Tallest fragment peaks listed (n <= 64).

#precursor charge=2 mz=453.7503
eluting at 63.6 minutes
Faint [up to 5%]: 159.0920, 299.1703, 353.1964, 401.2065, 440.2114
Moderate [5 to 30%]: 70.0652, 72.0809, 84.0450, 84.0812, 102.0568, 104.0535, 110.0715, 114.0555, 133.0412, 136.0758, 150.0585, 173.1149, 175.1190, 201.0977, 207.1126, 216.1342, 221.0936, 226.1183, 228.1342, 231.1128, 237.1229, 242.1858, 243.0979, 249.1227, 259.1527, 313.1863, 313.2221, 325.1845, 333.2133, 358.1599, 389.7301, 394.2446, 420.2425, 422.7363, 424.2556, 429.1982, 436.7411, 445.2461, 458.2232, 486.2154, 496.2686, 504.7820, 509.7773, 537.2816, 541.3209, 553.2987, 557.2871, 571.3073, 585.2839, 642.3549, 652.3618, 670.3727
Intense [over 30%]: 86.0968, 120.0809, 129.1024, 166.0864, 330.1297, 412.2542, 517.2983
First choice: LKAEEVAF - very likely
Monoisotopic mass: 905.4858 Da; Precursor mass error: +0.2 ppm; Share of listed intensity explained: 45%; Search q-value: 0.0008; Measured neutral mass: 905.486 Da; Order not fixed by the main ion series: L1-K2
Peak labels: imm V = 72.0809, imm E-H2O = 84.0450, imm K-NH3 = 84.0812, imm L/I = 86.0968, imm F = 120.0809, y1 = 166.0864, y2 = 237.1229, b2 = 242.1858, b3 = 313.2221, int AEE = 330.1297, int EEV = 358.1599, b4-H2O = 424.2556, int AEEV = 429.1982, int KAEE = 458.2232, b5-H2O = 553.2987, b5 = 571.3073, b6-H2O = 652.3618, b6 = 670.3727

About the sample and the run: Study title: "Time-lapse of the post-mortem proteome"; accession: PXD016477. Organism(s): Mus musculus. Digestion: trypsin. The spectra were recorded on Q Exactive.